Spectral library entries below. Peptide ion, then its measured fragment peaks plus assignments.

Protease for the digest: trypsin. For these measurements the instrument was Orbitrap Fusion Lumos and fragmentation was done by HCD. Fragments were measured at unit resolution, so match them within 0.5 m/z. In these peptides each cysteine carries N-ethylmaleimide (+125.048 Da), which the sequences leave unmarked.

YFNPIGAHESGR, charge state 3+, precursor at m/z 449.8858
119.3(2%)
120.1(11%) (immonium F)
136.1(44%) (immonium Y)
137.2(1%)
147.0(1%)
183.2(8%)
184.2(3%)
195.0(2%)
196.1(1%)
199.2(9%)
200.3(2%)
207.5(1%)
211.1(5%)
212.1(3%)
217.0(2%)
227.2(10%)
231.9(1%)
234.0(1%)
238.2(1%)
262.1(7%)
266.0(2%)
268.2(2%)
272.2(3%)
275.9(1%)
283.1(65%) (a2)
284.2(1%)
291.1(2%)
293.2(7%) (y5^2)
306.0(1%)
307.1(1%)
308.3(10%) (y9^3)
311.0(19%) (b2)
312.0(2%)
319.1(5%) (y3)
321.5(2%)
325.2(8%)
326.1(1%)
328.6(2%)
330.5(1%)
335.2(10%)
336.5(2%)
339.3(1%)
341.0(1%)
346.7(2%)
357.1(13%) (y7^2)
357.8(1%)
365.0(1%)
382.4(2%)
395.2(2%)
398.9(1%)
401.0(2%)
404.5(2%)
408.0(2%)
413.7(15%) (y8^2)
418.6(1%)
420.9(1%)
425.1(6%) (b3)
436.2(2%)
438.2(2%)
441.1(2%)
444.0(5%)
444.9(1%)
453.0(5%)
453.7(2%)
461.5(3%)
462.2(100%) (y9^2)
463.3(3%)
475.4(1%)
481.0(3%)
482.7(2%)
489.7(2%)
494.3(1%)
501.5(3%)
502.3(7%)
510.4(23%)
511.3(1%)
519.2(68%) (y10^2)
524.7(10%)
553.3(1%)
555.9(1%)
573.0(10%)
584.9(15%)
592.8(14%) (y11^2)
598.2(8%)
614.2(2%)
645.9(1%)
656.1(8%) (y6)
672.2(18%)
684.1(1%)
695.5(2%)
713.2(58%) (y7)
722.9(2%)
761.2(1%)
785.1(1%)
826.1(9%)
826.7(1%)
827.5(1%)
836.1(6%)
836.8(2%)
923.3(9%) (y9)
Probability correct: 0.99